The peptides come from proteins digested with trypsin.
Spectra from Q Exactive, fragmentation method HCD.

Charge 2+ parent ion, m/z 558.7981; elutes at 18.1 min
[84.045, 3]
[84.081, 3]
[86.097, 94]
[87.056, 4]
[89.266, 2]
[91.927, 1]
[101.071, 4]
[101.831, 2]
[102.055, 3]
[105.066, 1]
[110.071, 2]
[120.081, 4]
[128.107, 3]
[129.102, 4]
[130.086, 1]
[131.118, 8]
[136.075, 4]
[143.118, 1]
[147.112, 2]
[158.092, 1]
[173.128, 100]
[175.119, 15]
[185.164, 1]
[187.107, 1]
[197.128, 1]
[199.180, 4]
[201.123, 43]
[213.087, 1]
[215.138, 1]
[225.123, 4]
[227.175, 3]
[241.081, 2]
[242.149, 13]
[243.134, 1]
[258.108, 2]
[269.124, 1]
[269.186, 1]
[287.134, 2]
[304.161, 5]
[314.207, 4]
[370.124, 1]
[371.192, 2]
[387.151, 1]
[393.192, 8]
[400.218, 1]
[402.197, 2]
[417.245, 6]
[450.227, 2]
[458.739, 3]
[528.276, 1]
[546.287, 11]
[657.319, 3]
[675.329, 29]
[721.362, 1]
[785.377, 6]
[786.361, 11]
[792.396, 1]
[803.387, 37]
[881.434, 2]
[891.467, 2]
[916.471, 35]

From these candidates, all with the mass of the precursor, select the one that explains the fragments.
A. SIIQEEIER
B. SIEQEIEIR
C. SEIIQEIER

Candidate A, SIIQEEIER. Number of matched b and y ions: 11 for A, 5 for B and 4 for C.

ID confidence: secure, 99%
Annotation: 175.119 -> y1 +R, 304.161 -> y2 +E, 417.245 -> y3 +I, 546.287 -> y4 +E, 675.329 -> y5 +E, 803.387 -> y6 +Q, 402.197 -> y6^2, 916.471 -> y7 +I, 458.739 -> y7^2, 201.123 -> b2 +SI, 314.207 -> b3 +I, 158.092 -> y1-17, 287.134 -> y2-17, 400.218 -> y3-17, 528.276 -> y4-18, 657.319 -> y5-18, 785.377 -> y6-18, 786.361 -> y6-17, 393.192 -> y6-18^2, 450.227 -> y7-17^2, 173.128 -> a2, 199.180 -> int(II-28), 215.138 -> int(EI-28), 225.123 -> int(EI-18), 227.175 -> int(II), 242.149 -> int(IQ), 243.134 -> int(EI), 258.108 -> int(QE), 371.192 -> int(IQE), 387.151 -> int(QEE), 84.045 -> Imm-E-18, 86.097 -> Imm-L/I, 101.071 -> Imm-Q, 102.055 -> Imm-E